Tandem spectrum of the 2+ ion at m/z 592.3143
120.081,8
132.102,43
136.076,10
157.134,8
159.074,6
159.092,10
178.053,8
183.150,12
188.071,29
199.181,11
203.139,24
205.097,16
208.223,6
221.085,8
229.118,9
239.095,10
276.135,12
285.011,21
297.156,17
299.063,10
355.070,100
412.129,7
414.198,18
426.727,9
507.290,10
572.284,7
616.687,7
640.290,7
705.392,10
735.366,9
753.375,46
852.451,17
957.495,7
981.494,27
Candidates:
1) SPQTPELVEAL (confidence 99%)
Molecular formula: C52H86N12O19; Error: +0.7 ppm; Matched intensity: 34%; Backbone bonds with an ion: 6 of 10; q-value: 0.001; Organism: Homo sapiens; Neutral mass: 1182.614 Da; Cleavage: one end was not made by the enzyme; Residues the ladder does not order: S1-T4, P5-E6
Peak identities: 132.102 (y1), 203.139 (y2), 414.198 (b4), 640.290 (b6), 753.375 (b7), 852.451 (b8), 981.494 (b9), 735.366 (b7-H2O)

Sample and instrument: Sample origin: Homo sapiens. The sample: strain: HEK293T; material: cell lysate immunoprecipitate; genotype: overexpression of tagged ZMYND8, ubiquitin and SPOP. Proteolytic enzyme: trypsin. MS used: LTQ Orbitrap Elite. Processing: isotope clusters collapsed and converted to charge 1; other peaks left as measured.